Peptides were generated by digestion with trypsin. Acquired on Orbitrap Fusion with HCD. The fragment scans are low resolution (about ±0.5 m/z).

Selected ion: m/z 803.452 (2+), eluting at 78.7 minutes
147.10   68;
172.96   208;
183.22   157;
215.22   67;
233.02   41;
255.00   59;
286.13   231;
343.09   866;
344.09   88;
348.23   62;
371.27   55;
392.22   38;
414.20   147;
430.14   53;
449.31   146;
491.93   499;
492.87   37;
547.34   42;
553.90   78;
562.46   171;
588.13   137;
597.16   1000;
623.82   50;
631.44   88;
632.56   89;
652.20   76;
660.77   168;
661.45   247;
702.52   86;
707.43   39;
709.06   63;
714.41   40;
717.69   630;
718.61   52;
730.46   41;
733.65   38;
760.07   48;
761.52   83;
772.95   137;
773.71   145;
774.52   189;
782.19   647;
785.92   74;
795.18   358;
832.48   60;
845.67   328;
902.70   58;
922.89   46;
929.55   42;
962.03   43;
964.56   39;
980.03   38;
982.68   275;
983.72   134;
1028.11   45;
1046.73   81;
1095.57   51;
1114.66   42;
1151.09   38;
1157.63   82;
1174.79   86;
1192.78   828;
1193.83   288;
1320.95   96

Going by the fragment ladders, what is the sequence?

The precursor's neutral mass is 1604.889 Da, given m/z 803.452 and charge 2+.

y series, reading in from the C-terminus, initial value water plus a proton (19.018):
y1 147.10: +128.08 = K/Q
y(n) 392.22: +245.12 = a mass that would fit M + N
y(n) 449.31: +57.09 = G
y(n) 562.46: +113.15 = L/I
y(n) 661.45: +98.99 = V
y(n) 774.52: +113.07 = L/I
y(n) 845.67: +71.15 = A
y(n) 982.68: +137.01 = H
y(n) 1095.57: +112.89 = L/I
y(n) 1192.78: +97.21 = P
y(n) 1320.95: +128.17 = a mass that would fit K/Q, or A + G
From the final y ion to the whole peptide (MH+): 284.95 = a mass that would fit E + R, or V + W

The b ions, taken from the N-terminus, build up from a proton (1.007):
b(n) 172.96: +171.95 = a mass that would fit A + T, or D + G
b(n) 286.13: +113.17 = L/I
b(n) 343.09: +56.96 = G
b(n) 414.20: +71.11 = A
b(n) 761.52: +347.32 = an open gap
b(n) 832.48: +70.96 = A
b(n) 1157.63: +325.15 = an open gap

These singly charged ions give only part of the sequence: <gap 171.95>LGAPLHALVLG<gap 245.12>(K/Q). Read L as L or I.

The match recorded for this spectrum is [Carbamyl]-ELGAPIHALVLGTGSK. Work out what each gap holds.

- [Carbamyl]-E: calculated 172.048, observed 171.95
- TGS: calculated 245.101, observed 245.12
Whole peptide: calculated 1604.889 Da, measured 1604.889.

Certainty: 90%
Fragment annotation: y1 = 147.10, y4 = 392.22, y5 = 449.31, y6 = 562.46, y7 = 661.45, y8 = 774.52, y9 = 845.67, y10 = 982.68, y10++ = 491.93, y11 = 1095.57, y12 = 1192.78, y12++ = 597.16, y13++ = 632.56, y14 = 1320.95, y15++ = 717.69, b1 = 172.96, b2 = 286.13, b3 = 343.09, b4 = 414.20, b7 = 761.52, b8 = 832.48, b11 = 1157.63, y10-H2O = 964.56, y12-H2O = 1174.79, y12-H2O++ = 588.13, a7 = 733.65, y10 iso1 = 983.72, y12 iso1 = 1193.83